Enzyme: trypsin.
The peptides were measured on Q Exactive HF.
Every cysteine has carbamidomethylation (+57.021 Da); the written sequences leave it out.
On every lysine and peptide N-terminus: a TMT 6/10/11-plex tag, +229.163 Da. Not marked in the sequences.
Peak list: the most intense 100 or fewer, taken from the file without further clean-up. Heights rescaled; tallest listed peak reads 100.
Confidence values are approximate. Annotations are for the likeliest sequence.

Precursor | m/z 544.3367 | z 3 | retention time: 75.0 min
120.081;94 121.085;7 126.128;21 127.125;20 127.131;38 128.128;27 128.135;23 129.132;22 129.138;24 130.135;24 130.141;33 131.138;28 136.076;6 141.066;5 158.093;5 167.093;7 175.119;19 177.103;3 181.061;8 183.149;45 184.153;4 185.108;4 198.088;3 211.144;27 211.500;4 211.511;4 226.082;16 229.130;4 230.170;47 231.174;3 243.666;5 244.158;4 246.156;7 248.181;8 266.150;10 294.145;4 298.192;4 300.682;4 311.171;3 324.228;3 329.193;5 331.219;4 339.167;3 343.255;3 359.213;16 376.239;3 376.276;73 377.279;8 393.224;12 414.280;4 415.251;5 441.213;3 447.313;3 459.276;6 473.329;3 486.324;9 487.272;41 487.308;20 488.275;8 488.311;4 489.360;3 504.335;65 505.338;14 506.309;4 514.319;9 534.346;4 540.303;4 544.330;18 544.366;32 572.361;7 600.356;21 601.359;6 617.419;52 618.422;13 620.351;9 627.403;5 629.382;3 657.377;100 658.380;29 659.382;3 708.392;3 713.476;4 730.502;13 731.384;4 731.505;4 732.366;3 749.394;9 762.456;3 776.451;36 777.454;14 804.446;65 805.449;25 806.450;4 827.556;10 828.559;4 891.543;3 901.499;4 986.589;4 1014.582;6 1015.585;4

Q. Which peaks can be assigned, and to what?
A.
m/z 120.081: Imm-F
m/z 121.085: Imm-F M+1
m/z 126.128: reporter ion
m/z 127.125: reporter ion
m/z 127.131: reporter ion
m/z 128.128: reporter ion
m/z 128.135: reporter ion
m/z 129.132: reporter ion
m/z 129.138: reporter ion
m/z 130.135: reporter ion
m/z 130.141: reporter ion
m/z 131.138: reporter ion
m/z 183.149: internal PL-CO
m/z 184.153: internal PL-CO M+1
m/z 211.144: internal PL
m/z 230.170: whole tag
m/z 231.174: whole tag M+1
m/z 244.158: y2-NH3++
m/z 324.228: internal PLL
m/z 331.219: a1+
m/z 359.213: b1+
m/z 376.276: y1+
m/z 377.279: y1+ M+1
m/z 414.280: y5++
m/z 459.276: a2+
m/z 486.324: y2-H2O+
m/z 487.272: b2+
m/z 487.308: y2-NH3+
m/z 488.275: b2+ M+1
m/z 488.311: y2-NH3+ M+1
m/z 504.335: y2+
m/z 505.338: y2+ M+1
m/z 572.361: a3+
m/z 600.356: b3+
m/z 601.359: b3+ M+1
m/z 617.419: y3+
m/z 618.422: y3+ M+1
m/z 629.382: a4+
m/z 657.377: b4+
m/z 658.380: b4+ M+1
m/z 659.382: b4+ M+2
m/z 713.476: y4-NH3+
m/z 730.502: y4+
m/z 731.505: y4+ M+1
m/z 776.451: a5+
m/z 777.454: a5+ M+1
m/z 804.446: b5+
m/z 805.449: b5+ M+1
m/z 806.450: b5+ M+2
m/z 827.556: y5+
m/z 828.559: y5+ M+1
m/z 901.499: b6+
m/z 986.589: a7+
m/z 1014.582: b7+
m/z 1015.585: b7+ M+1

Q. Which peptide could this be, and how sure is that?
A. EQLGFPLLQK [99%]

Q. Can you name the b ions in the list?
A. b1, b2, b3, b4, b5, b6 and b7.